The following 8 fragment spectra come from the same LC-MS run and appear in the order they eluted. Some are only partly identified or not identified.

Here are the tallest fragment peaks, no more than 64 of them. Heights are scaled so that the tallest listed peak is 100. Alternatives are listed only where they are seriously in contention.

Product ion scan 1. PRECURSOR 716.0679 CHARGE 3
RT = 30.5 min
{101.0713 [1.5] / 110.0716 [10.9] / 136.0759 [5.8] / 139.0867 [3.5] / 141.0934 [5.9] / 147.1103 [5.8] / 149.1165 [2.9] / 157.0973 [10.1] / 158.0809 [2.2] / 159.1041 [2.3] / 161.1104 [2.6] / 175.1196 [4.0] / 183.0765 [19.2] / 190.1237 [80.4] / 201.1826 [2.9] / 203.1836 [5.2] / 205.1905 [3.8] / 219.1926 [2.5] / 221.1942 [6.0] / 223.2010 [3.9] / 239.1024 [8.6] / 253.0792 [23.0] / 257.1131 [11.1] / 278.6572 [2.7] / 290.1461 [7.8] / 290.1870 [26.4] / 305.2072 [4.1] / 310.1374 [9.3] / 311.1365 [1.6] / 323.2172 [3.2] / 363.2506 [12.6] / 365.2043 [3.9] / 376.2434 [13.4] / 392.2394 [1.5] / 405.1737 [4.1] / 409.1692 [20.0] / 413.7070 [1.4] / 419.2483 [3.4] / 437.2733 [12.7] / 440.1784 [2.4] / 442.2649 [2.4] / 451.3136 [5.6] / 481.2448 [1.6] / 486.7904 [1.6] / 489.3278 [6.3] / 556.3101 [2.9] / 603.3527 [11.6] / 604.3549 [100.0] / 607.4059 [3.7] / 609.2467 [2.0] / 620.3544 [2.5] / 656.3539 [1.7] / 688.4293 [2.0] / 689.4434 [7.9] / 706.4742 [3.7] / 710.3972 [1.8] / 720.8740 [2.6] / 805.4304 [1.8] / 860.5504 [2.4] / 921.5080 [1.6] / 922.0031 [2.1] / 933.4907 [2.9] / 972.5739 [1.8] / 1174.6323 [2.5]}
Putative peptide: (itraq8)-SVEGQQLQHEVGVK(itraq8)
Estimated confidence: 0.90
What each peak is: 101.0713 = immonium Q, 110.0716 = immonium H, 392.2394 = b1, 451.3136 = y1, 486.7904 = y6^2+, 607.4059 = y3, 620.3544 = b3, 656.3539 = b9^2+, 689.4434 = y4-NH3, 706.4742 = y4, 710.3972 = precursor-NH3^3+, 720.8740 = b10^2+, 805.4304 = b5, 933.4907 = b6, 972.5739 = y6, 1174.6323 = b8

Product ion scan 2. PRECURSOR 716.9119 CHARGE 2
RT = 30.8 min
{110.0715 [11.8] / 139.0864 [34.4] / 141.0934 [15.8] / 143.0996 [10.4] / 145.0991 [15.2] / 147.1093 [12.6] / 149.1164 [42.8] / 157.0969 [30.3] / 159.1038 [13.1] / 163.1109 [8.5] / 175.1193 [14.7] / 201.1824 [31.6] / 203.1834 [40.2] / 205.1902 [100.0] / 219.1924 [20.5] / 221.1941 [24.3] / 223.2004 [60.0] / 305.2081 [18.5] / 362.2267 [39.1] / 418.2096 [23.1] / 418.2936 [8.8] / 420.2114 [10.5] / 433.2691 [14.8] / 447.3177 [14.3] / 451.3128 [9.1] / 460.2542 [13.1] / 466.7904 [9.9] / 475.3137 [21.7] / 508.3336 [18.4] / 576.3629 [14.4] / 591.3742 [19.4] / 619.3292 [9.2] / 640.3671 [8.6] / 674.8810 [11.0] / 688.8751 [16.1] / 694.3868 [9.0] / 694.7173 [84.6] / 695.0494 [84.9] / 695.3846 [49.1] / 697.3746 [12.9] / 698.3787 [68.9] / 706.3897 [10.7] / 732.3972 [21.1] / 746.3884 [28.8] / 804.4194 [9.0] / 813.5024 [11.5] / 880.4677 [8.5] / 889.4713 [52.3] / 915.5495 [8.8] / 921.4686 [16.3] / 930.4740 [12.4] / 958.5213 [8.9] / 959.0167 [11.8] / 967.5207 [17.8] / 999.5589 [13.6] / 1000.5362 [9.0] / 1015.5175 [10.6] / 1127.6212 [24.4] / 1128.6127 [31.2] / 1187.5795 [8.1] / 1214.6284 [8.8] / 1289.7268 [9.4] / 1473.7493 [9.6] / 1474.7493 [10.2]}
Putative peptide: no reliable match

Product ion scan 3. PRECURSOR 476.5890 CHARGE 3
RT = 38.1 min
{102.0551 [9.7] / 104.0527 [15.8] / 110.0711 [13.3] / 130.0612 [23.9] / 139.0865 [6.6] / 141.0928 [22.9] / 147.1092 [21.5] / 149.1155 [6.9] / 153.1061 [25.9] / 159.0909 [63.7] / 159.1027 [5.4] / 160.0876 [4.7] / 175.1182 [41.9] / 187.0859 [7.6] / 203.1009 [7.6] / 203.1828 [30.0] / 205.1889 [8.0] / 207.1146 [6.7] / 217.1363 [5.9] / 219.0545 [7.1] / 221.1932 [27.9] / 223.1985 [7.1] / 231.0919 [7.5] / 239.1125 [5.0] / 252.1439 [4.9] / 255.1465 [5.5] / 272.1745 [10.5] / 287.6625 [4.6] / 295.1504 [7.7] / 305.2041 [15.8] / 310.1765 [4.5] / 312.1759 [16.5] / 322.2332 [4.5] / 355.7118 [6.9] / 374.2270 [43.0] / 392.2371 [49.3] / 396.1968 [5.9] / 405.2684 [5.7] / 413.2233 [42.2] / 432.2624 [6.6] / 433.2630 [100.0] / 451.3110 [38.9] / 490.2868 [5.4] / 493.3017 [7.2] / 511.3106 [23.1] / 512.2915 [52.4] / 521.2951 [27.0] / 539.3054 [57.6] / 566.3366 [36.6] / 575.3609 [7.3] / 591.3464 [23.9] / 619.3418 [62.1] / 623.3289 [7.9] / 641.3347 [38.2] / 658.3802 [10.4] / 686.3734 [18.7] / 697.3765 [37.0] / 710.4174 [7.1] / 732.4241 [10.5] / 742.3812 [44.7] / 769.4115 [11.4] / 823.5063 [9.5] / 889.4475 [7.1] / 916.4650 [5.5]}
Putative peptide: (itraq8)-SFFTEVTHR
Estimated confidence: 0.99
What each peak is: 102.0551 = immonium E, 110.0711 = immonium H, 175.1182 = y1, 207.1146 = y3^2+, 295.1504 = y2-NH3, 312.1759 = y2, 392.2371 = b1, 396.1968 = y3-NH3, 413.2233 = y3, 511.3106 = a2, 512.2915 = y4, 521.2951 = b2-H2O, 539.3054 = b2, 623.3289 = y5-H2O, 641.3347 = y5, 658.3802 = a3, 686.3734 = b3, 742.3812 = y6, 769.4115 = b4-H2O, 889.4475 = y7, 916.4650 = b5

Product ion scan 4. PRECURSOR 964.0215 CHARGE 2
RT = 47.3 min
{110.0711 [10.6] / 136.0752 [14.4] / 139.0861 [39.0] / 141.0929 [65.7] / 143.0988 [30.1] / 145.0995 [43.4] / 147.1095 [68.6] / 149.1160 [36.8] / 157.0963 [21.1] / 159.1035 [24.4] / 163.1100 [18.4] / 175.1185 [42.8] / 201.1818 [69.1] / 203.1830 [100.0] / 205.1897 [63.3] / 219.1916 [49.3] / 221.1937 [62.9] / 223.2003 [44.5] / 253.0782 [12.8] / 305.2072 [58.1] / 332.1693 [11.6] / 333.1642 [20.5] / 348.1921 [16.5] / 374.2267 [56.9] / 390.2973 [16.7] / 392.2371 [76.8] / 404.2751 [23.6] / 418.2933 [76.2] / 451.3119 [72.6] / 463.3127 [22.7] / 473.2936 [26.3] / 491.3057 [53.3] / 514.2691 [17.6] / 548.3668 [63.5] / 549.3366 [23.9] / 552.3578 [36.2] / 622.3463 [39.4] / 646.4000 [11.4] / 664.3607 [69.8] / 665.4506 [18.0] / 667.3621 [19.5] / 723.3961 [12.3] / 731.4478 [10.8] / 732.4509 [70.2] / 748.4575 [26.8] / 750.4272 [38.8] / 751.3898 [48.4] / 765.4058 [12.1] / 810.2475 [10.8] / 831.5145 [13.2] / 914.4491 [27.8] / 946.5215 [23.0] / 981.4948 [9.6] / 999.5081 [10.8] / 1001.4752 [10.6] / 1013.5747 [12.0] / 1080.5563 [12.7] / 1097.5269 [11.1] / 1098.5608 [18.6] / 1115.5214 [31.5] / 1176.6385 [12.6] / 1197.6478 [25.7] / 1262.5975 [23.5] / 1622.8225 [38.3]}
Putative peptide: (itraq8)-SVMEYSNFLTK(itraq8)
Estimated confidence: 0.99
What each peak is: 136.0752 = immonium Y, 305.2072 = intact tag, 392.2371 = b1, 451.3119 = y1, 463.3127 = a2, 473.2936 = b2-H2O, 491.3057 = b2, 552.3578 = y2, 622.3463 = b3, 665.4506 = y3, 723.3961 = a4, 751.3898 = b4, 914.4491 = b5, 1001.4752 = b6, 1013.5747 = y6, 1115.5214 = b7, 1176.6385 = y7, 1262.5975 = b8

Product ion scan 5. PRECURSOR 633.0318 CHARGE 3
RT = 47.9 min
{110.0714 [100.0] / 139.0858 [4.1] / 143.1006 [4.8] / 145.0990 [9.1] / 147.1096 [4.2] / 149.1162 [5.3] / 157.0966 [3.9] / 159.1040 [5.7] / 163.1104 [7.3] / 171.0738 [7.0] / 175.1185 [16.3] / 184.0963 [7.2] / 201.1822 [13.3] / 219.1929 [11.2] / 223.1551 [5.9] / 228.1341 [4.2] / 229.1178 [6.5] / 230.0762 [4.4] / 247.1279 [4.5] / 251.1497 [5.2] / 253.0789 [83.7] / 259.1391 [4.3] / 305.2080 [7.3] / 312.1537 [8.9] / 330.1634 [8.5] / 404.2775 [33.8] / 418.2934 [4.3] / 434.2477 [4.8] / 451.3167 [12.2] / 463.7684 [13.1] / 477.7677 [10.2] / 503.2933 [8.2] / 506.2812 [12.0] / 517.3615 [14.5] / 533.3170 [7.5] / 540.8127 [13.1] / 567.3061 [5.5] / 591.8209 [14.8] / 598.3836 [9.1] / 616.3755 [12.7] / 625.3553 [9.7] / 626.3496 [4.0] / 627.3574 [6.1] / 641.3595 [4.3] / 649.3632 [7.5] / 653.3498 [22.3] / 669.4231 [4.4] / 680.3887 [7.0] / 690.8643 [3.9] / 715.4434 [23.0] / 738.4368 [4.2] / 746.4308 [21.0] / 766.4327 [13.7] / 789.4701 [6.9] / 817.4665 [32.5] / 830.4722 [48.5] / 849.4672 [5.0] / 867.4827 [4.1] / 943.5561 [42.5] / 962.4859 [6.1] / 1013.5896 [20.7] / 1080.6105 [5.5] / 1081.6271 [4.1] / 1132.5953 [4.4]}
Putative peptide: (itraq8)-VLNN(deam)AHLDVLNLTR
Estimated confidence: 0.70
Other candidates: (itraq8)-VLN(deam)NAHLDVLNLTR (confidence 0.30)
The doubt is over which residue is modified.
What each peak is, taking the likeliest candidate: 110.0714 = immonium H, 175.1185 = y1, 223.1551 = int. HL-CO, 228.1341 = int. LN, 229.1178 = int. LD, 230.0762 = int. NN(deam), 251.1497 = int. HL, 259.1391 = y2-NH3, 404.2775 = b1, 463.7684 = y8-NH3^2+, 477.7677 = b6^2+, 503.2933 = y4, 517.3615 = b2, 540.8127 = y9^2+, 591.8209 = b8^2+, 616.3755 = y5, 627.3574 = precursor-NH3^3+, 641.3595 = b9^2+, 690.8643 = y12^2+, 715.4434 = y6, 746.4308 = b4, 789.4701 = a5, 817.4665 = b5, 830.4722 = y7, 943.5561 = y8, 1080.6105 = y9

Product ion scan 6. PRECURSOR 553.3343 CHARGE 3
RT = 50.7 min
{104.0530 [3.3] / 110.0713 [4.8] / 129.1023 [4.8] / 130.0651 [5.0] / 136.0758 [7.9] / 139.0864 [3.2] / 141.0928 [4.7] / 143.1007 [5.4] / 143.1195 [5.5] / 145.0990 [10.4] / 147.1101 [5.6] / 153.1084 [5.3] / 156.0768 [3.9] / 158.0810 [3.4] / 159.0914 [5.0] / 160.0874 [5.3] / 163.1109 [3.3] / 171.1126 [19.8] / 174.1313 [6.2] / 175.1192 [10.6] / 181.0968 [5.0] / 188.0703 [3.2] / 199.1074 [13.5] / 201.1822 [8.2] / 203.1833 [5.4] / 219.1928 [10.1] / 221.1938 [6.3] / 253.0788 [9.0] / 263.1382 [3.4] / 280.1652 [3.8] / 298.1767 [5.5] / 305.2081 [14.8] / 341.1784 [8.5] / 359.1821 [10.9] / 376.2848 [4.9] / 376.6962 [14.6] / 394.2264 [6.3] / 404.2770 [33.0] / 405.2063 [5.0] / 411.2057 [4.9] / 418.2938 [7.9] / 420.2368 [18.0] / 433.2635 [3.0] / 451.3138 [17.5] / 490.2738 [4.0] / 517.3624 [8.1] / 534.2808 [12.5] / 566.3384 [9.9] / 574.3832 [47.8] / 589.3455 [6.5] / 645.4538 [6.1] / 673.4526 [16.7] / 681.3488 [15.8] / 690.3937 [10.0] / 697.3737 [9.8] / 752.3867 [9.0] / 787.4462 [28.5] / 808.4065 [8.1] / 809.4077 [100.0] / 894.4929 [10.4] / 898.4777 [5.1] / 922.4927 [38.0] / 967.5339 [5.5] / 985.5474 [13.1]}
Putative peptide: (itraq8)-VIGVPTPTVIW(ox)R
Estimated confidence: 0.75
Other candidates: none of these (confidence 0.25)
What each peak is: 159.0914 = immonium W, 175.1192 = y1, 280.1652 = int. VPT-H2O, 298.1767 = int. VPT, 359.1821 = y2-H2O, 376.2848 = a1, 394.2264 = y6^2+, 404.2770 = b1, 490.2738 = y3, 517.3624 = b2, 574.3832 = b3, 589.3455 = y4, 673.4526 = b4, 690.3937 = y5, 787.4462 = y6, 967.5339 = y8-H2O, 985.5474 = y8

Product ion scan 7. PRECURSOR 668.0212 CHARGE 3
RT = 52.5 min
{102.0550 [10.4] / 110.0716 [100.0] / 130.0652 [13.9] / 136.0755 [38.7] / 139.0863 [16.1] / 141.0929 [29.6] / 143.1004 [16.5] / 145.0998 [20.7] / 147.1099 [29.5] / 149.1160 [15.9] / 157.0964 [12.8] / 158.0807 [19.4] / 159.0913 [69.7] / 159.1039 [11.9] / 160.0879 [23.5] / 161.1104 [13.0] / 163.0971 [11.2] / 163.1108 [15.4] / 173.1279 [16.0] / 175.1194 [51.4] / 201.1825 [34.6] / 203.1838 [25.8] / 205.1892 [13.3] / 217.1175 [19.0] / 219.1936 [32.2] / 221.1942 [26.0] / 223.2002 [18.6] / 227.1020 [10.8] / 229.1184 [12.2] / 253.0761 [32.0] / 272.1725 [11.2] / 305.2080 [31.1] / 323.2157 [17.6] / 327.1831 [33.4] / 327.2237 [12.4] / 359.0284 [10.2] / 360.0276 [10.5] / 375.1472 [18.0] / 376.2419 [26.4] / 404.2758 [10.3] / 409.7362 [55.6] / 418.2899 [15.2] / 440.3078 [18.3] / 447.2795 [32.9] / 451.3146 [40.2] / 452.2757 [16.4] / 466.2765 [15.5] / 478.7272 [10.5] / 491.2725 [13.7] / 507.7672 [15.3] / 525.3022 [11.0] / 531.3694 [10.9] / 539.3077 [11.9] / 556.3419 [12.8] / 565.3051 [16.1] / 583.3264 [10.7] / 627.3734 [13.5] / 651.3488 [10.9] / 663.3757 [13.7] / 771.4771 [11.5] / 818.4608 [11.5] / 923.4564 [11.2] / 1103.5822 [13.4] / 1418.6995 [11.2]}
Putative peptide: (itraq8)-RLEDIFSAAEGGLYR at M+1
Estimated confidence: 0.60
Other candidates: none of these (confidence 0.40)
What each peak is: 102.0550 = immonium E, 136.0755 = immonium Y, 175.1194 = y1, 409.7362 = b4^2+, 466.2765 = b5^2+, 565.3051 = y5, 583.3264 = b7^2+, 818.4608 = b4, 923.4564 = y9

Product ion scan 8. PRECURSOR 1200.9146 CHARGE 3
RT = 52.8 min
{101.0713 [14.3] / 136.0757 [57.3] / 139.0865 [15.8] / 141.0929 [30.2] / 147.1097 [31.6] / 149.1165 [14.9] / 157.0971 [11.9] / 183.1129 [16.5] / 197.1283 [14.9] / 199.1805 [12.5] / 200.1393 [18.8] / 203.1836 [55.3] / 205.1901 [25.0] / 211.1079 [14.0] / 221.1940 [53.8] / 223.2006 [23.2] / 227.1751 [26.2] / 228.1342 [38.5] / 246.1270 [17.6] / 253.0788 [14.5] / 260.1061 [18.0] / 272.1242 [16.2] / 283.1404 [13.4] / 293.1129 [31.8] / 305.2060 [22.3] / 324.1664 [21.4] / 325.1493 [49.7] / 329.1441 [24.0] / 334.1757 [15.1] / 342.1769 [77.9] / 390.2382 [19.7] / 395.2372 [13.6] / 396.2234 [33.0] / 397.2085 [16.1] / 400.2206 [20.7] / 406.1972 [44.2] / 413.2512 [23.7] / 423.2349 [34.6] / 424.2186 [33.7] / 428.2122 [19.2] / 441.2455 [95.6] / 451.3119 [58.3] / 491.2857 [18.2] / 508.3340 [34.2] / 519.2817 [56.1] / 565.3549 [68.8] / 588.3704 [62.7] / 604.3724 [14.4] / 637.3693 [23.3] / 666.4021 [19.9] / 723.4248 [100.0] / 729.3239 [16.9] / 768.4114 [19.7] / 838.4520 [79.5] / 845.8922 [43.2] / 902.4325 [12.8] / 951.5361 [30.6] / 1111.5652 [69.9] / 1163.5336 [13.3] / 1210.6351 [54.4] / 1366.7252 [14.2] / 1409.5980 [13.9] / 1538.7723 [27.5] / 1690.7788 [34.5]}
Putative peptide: QVNVPVMTNADC(cam)DSVYGIVGDGVVC(cam)IDGTGGK(itraq8)
Estimated confidence: 0.99
What each peak is: 101.0713 = a1, 136.0757 = immonium Y, 157.0971 = int. VG, 197.1283 = int. VP, 200.1393 = a2, 211.1079 = b2-NH3, 228.1342 = b2, 260.1061 = int. VC(cam), 272.1242 = int. VGD, 324.1664 = b3-H2O, 325.1493 = b3-NH3, 329.1441 = int. VGDG, 334.1757 = int. YGI, 342.1769 = b3, 413.2512 = a4, 423.2349 = b4-H2O, 424.2186 = b4-NH3, 441.2455 = b4, 451.3119 = y1, 508.3340 = y2, 565.3549 = y3, 637.3693 = b6, 666.4021 = y4, 723.4248 = y5, 768.4114 = b7, 838.4520 = y6, 951.5361 = y7, 1111.5652 = y8, 1210.6351 = y9, 1366.7252 = y11, 1538.7723 = y13

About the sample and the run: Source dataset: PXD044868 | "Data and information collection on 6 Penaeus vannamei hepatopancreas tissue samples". Source species: Penaeus vannamei. Sample conditions: material: hepatopancreas; treatment: white spot syndrome virus infection; time: 12 h post infection. Peptides were generated by digestion with trypsin. The instrument used was Q Exactive HF.